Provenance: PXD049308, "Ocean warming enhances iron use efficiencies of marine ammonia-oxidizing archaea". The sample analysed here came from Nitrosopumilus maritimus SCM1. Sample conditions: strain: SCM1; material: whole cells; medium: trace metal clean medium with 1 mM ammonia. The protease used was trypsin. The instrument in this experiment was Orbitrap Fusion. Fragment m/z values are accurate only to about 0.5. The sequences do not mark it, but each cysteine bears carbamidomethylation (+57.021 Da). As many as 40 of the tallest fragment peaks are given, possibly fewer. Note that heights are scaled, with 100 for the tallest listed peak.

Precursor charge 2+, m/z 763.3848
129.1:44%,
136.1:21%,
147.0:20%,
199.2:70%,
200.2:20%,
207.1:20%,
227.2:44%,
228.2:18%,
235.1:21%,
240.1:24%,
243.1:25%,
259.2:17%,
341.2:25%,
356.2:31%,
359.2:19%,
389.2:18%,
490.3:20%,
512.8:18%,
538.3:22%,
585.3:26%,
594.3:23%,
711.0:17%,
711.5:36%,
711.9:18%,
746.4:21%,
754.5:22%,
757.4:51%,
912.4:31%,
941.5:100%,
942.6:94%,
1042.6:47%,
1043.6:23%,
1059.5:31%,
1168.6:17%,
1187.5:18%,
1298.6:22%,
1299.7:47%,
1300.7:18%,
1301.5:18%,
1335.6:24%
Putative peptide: KVMMTSMQAISGGGK - good
Chemical formula: C62H112N18O20S3; Calculated monoisotopic mass: 1524.7462 Da; Mass error: +5.8 ppm; Intensity explained: 16%; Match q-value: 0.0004; Protein's organism: Nitrosopumilus maritimus; Order taken from the database: K1-V2, T5-G14
Labelled peaks: 129.1 [y(1)-H2O+], 147.0 [y(1)+], 243.1 [y(3)-H2O+], 341.2 [b(3)-H2O+], 359.2 [b(3)+], 490.3 [b(4)+], 754.5 [precursor-H2O++], 1298.6 [y(13)+]